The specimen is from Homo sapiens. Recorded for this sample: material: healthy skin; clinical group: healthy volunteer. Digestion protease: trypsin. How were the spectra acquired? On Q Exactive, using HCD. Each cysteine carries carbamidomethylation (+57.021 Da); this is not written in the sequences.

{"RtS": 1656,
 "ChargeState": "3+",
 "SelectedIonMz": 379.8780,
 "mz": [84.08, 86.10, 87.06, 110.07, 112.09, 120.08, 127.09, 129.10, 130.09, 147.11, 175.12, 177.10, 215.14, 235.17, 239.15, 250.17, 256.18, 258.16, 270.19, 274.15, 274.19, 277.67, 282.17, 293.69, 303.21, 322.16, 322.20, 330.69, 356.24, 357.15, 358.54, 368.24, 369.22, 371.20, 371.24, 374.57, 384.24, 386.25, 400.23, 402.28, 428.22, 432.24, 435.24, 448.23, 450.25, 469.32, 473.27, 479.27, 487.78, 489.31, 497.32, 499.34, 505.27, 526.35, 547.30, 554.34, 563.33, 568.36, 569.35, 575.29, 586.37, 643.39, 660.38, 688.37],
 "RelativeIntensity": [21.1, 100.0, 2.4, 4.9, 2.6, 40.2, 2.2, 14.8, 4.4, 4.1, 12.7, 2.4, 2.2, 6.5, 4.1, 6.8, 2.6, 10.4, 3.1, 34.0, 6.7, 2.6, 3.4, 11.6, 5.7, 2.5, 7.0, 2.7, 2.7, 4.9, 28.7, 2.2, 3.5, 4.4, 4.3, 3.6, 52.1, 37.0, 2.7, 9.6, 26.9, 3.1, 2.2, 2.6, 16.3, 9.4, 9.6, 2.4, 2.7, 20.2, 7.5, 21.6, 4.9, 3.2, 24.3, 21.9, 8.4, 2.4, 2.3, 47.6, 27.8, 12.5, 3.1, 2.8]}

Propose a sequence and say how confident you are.
VRN(deam)GFLM(ox)RK
Match confidence: 0.99

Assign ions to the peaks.
84.08: immonium K-NH3, 86.10: immonium L/I, 112.09: immonium R-NH3, 120.08: b2-NH3++, 129.10: y1-H2O, 130.09: y1-NH3, 147.11: y1, 177.10: b3-H2O++, 239.15: b2-NH3, 250.17: y4-CH4SO++, 256.18: b2, 282.17: y4++, 303.21: y2, 358.54: parent-CH4SO+++, 371.20: b3, 386.25: y3-CH4SO, 400.23: a4, 428.22: b4, 432.24: y3-H2O, 450.25: y3, 499.34: y4-CH4SO, 547.30: a5, 563.33: y4, 575.29: b5, 660.38: a6, 688.37: b6

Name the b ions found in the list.
b2, b3, b4, b5 and b6.

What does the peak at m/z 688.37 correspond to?
mz=688.37; ion=b6; description=the first 6 residues (VRNGFL), charge 1+